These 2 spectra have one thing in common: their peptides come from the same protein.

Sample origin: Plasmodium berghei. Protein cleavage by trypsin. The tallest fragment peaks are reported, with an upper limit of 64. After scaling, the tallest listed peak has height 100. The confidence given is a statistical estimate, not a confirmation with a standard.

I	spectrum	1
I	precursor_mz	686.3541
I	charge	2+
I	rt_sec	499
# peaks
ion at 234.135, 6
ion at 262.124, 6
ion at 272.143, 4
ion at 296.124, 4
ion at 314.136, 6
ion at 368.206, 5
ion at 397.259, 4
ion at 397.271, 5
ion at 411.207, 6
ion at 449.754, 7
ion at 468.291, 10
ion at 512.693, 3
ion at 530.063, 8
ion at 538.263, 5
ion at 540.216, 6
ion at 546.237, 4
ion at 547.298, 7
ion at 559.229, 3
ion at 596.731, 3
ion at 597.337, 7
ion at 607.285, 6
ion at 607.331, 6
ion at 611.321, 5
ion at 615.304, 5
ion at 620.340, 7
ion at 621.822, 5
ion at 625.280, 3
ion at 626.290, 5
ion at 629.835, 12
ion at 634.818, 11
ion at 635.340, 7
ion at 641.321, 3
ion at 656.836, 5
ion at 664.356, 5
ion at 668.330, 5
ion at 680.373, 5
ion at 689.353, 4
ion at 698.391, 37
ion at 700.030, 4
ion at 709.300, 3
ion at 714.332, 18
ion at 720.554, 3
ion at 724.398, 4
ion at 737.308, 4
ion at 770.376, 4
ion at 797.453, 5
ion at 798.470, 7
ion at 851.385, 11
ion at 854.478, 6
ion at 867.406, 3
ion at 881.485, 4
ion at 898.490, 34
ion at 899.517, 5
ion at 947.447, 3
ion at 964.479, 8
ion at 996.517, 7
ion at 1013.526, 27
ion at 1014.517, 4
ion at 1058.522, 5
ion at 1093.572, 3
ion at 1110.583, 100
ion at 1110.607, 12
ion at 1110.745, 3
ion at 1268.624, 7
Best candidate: NFPDTVTEAHLK
Probability correct: 0.99
Marked peaks:
ion	m/z
int PDT-H2O	296.124
int PDT	314.136
y(3)	397.259
y(8)^2	449.754
y(4)	468.291
y(5)	597.337
y(6)-H2O	680.373
y(6)	698.391
y(7)	797.453
y(8)-NH3	881.485
y(8)	898.490
y(9)	1013.526
y(10)	1110.583

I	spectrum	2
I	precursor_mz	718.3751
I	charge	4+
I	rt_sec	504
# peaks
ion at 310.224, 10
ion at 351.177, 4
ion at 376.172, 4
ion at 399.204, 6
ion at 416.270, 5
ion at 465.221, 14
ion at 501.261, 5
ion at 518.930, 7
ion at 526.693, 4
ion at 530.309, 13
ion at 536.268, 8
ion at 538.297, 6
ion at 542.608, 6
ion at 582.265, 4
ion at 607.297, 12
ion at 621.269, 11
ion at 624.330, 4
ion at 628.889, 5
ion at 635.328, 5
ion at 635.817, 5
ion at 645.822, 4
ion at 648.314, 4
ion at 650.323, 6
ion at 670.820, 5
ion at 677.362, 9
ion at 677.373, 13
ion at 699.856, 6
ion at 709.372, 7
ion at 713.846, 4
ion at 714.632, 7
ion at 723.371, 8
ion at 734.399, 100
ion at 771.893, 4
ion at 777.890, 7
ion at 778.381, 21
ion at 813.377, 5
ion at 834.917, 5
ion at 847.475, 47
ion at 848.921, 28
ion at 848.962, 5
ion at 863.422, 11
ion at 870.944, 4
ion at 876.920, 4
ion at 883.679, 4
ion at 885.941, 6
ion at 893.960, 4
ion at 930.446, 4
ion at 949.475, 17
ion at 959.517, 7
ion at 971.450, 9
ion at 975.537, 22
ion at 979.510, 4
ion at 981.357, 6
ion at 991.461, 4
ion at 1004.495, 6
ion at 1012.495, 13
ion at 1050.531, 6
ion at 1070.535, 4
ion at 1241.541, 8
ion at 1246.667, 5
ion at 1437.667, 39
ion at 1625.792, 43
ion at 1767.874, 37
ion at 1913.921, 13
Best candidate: HQQAAAQQQAVHQQAAAQQLGFNAGLR
Probability correct: 0.99
Marked peaks:
ion	m/z
b(3)-H2O	376.172
b(4)	465.221
b(14)^3	518.930
y(5)	530.309
b(5)	536.268
b(15)^3	542.608
b(6)	607.297
y(6)	677.373
b(13)^2	713.846
y(7)	734.399
b(14)^2	777.890
y(8)	847.475
b(16)^2	848.921
b(8)	863.422
y(9)	975.537
b(9)	991.461
b(19)^2	1012.495
b(15)	1625.792
b(17)	1767.874

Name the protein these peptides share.
Polyadenylate-binding protein (PABP, A0A0Z0AZG6).

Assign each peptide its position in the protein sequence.
NFPDTVTEAHLK (199-210), HQQAAAQQQAVHQQAAAQQLGFNAGLR (550-576).

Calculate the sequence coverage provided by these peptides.
Sequence coverage is 5% (39 of 834 residues).